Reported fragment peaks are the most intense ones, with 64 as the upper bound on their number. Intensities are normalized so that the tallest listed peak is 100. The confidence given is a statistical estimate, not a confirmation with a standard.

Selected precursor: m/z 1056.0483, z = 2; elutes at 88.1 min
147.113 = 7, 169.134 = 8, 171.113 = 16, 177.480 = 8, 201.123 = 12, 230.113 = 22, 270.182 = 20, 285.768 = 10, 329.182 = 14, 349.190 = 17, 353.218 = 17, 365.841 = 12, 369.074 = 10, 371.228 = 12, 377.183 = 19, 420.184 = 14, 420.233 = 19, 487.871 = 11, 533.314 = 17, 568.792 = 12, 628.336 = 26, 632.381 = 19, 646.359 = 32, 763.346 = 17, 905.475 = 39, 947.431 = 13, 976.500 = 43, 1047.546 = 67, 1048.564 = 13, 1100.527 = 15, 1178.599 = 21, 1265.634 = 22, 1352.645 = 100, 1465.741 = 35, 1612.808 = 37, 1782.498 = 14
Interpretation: unassigned
Neutral mass: 2110.082 Da

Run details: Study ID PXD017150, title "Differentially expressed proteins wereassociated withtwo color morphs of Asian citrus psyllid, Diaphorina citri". Species sampled: Diaphorina citri. Protease used: trypsin. Acquisition instrument: Q Exactive.